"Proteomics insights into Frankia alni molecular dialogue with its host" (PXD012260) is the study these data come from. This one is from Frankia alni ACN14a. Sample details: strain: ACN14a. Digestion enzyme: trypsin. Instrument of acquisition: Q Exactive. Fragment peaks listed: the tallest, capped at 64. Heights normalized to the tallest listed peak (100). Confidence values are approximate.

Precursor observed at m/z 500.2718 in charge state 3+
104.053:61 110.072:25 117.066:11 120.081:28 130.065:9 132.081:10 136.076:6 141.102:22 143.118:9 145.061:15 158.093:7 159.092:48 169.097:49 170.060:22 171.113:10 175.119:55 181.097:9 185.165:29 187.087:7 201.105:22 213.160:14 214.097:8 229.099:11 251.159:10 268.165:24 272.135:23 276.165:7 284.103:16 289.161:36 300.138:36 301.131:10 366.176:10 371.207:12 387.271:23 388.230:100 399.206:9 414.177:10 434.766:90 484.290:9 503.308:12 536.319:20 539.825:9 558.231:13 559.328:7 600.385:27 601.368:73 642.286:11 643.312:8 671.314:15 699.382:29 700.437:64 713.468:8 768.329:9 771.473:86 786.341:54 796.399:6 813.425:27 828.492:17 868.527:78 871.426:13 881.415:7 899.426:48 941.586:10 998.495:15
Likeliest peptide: GSFEHIDLVLVNR - 99%
Mods: none; Formula: C67H107N19O20; Precursor mass error: -0.3 ppm; Matched intensity: 38%; Bond coverage: 10 of 12; From protein: Large ribosomal subunit protein bL25 (rplY, Q0RCD5); Protein's organism: Frankia alni; Order not shown by the fragments: G1-S2, F3-E4
What each peak is: 110.072 -> H immonium | 117.066 -> a2 | 120.081 -> F immonium | 145.061 -> b2 | 158.093 -> y1-NH3 | 175.119 -> y1 | 251.159 -> y4 2+ | 272.135 -> y2-NH3 | 289.161 -> y2 | 366.176 -> internal HID | 371.207 -> y3-NH3 | 388.230 -> y3 | 414.177 -> internal FEH | 484.290 -> y4-NH3 | 539.825 -> y9 2+ | 558.231 -> b5 | 600.385 -> y5 | 671.314 -> b6 | 713.468 -> y6 | 768.329 -> b7-H2O | 786.341 -> b7 | 828.492 -> y7 | 871.426 -> a8 | 881.415 -> b8-H2O | 899.426 -> b8 | 941.586 -> y8 | 998.495 -> b9
Probably co-isolated: MPAVVDLVR (2+), giving 229.099 -> b2 | 300.138 -> b3 | 387.271 -> y3 | 399.206 -> b4 | 601.368 -> y5 | 700.437 -> y6 | 771.473 -> y7 | 868.527 -> y8